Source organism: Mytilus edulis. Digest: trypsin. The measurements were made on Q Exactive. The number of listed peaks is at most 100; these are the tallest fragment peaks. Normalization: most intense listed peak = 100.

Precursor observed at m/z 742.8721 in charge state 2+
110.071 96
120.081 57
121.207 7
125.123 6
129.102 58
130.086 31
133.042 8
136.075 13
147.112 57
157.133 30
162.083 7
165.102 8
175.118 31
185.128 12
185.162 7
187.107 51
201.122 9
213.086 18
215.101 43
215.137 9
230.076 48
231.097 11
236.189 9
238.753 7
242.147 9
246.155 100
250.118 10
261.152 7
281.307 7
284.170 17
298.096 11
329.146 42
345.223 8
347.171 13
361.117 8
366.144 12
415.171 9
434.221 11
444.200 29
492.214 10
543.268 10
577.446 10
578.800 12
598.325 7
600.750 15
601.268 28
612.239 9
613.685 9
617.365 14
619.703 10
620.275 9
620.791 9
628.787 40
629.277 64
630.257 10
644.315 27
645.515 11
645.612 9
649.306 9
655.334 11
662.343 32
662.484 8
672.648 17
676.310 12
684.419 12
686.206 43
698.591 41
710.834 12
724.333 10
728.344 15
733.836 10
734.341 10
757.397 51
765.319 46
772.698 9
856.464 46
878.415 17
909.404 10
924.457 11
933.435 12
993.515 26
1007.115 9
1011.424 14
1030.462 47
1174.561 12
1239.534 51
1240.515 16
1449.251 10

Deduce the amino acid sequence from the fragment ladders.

The precursor ion (m/z 742.8721, charge 2+) has a neutral mass of 1483.730 Da.

The y ions, taken from the C-terminus, build up from water plus a proton (19.018):
y1 147.112: +128.094 = K
y2 284.170: +137.058 = H
y3 444.200: +160.030 = C(+57.02)
y4 543.268: +99.068 = V
y5 644.315: +101.047 = T
y6 757.397: +113.082 = L/I
y7 856.464: +99.067 = V
y8 993.515: +137.051 = H
Gap from the last y ion to MH+: 491.22 = unidentified residues

Reading the b ions from the N-terminus, with a proton (1.007) as the start:
b2 215.101: +214.094 = a gap consistent with D + V
b3 329.146: +114.045 = N
b4 492.214: +163.068 = Y
b6 728.344: +236.130 = a gap consistent with H + V

Result: (214.094 Da)NYHVLTVC[Carbamidomethyl]HK, incomplete where a mass is shown. L stands for leucine or isoleucine, which have the same mass.

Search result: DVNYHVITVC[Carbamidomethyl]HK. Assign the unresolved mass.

Gap 214.094 -> DV (214.095)
Total: 1483.724 Da calculated, 1483.730 Da from the precursor.

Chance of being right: 99%
Explained peaks: 147.112 is y1, 284.170 is y2, 444.200 is y3, 543.268 is y4, 644.315 is y5, 757.397 is y6, 856.464 is y7, 993.515 is y8, 578.800 is y9++, 215.101 is b2, 329.146 is b3, 492.214 is b4, 728.344 is b6, 129.102 is y1-H2O, 130.086 is y1-NH3, 612.239 is b5-NH3, 924.457 is b8-H2O, 187.107 is a2, 734.341 is precursor-NH3++, 415.171 is internal-NYH, 110.071 is H immonium, 133.042 is C(cam) immonium, 136.075 is Y immonium